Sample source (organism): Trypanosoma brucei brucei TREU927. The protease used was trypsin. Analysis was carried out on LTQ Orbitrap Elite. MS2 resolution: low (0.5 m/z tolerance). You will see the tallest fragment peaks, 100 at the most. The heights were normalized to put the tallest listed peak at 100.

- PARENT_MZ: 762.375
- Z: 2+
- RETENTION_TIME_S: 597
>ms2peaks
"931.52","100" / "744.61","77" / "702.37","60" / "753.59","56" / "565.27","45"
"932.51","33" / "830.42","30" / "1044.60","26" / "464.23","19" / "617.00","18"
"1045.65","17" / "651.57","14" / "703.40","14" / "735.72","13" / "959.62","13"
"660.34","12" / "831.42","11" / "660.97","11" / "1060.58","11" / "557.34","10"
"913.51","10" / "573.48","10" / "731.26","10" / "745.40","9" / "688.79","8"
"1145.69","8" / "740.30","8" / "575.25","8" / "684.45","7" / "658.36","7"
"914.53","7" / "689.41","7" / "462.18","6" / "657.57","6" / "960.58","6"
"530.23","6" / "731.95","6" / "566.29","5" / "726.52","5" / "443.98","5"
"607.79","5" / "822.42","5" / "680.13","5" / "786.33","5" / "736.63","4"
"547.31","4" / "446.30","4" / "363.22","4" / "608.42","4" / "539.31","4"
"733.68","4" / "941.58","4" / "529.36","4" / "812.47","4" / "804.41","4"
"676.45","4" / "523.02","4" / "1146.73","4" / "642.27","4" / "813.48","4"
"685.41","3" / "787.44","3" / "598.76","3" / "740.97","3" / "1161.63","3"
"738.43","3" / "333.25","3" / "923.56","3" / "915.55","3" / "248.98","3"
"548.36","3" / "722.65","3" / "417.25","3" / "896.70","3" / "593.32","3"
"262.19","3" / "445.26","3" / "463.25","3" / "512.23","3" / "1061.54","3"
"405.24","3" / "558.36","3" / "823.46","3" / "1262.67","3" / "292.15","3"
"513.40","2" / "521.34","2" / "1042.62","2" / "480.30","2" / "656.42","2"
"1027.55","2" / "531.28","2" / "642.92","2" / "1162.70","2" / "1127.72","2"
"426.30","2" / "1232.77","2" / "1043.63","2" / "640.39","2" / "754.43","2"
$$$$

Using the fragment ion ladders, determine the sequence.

The precursor at m/z 762.375, charge 2+, has a neutral mass of 1522.735 Da.

We read the y series from the C-terminus, starting from water plus a proton (19.018):
y2 262.19: +243.17 = possibly D + K/Q, or E + N, or G + W, or R + S (order not shown)
y3 363.22: +101.03 = T
y4 464.23: +101.01 = T
y5 565.27: +101.04 = T
y6 702.37: +137.10 = H
y7 830.42: +128.05 = K/Q
y8 931.52: +101.10 = T
y9 1044.60: +113.08 = L/I
y10 1145.69: +101.09 = T
MH+ - last y ion: 378.05 = a gap, left open

The b series goes from the N-terminus, and its starting value is a proton (1.007):
b ion 292.15: +291.14 = possibly C(+57.02) + M, or K/Q + Y (order not shown)
b ion 593.32: +301.17 = possibly D + W (order not shown)
b ion 822.42: +229.10 = possibly D + N, or K/Q + T (order not shown)
b ion 959.62: +137.20 = H
b ion 1060.58: +100.96 = T
b ion 1161.63: +101.05 = T
b ion 1262.67: +101.04 = T
Remainder from the last b ion to MH+ minus water: 243.06 = possibly D + K/Q, or E + N, or G + W, or R + S (order not shown)

The complement of y 1145.69 lies 86.91 from b 292.15: S

These singly charged ions give only part of the sequence: [291.14]STLT(K/Q)HTTT[243.17]. L = Leu or Ile.

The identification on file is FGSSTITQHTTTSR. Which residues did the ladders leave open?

- FGS: calculated 291.122, observed 291.14
- SR: calculated 243.133, observed 243.17
The whole peptide comes to 1522.738 Da, against 1522.735 measured.

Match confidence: 0.99
Identified fragments:
mz,ion
262.19,y(2)
363.22,y(3)
464.23,y(4)
565.27,y(5)
702.37,y(6)
830.42,y(7)
931.52,y(8)
1044.60,y(9)
1145.69,y(10)
573.48,y(10)(2+)
617.00,y(11)(2+)
660.34,y(12)(2+)
688.79,y(13)(2+)
292.15,b(3)
593.32,b(6)
822.42,b(8)
959.62,b(9)
1060.58,b(10)
1161.63,b(11)
1262.67,b(12)
446.30,y(4)-H2O
547.31,y(5)-H2O
684.45,y(6)-H2O
812.47,y(7)-H2O
913.51,y(8)-H2O
1027.55,y(9)-NH3
651.57,y(12)-H2O(2+)
462.18,b(5)-H2O
575.25,b(6)-H2O
676.45,b(7)-H2O
804.41,b(8)-H2O
1042.62,b(10)-H2O
753.59,precursor-H2O(2+)
566.29,y(5) 13C
703.40,y(6) 13C
823.46,b(8) 13C
831.42,y(7) 13C
932.51,y(8) 13C
960.58,b(9) 13C
1045.65,y(9) 13C
1061.54,b(10) 13C
1146.73,y(10) 13C
1162.70,b(11) 13C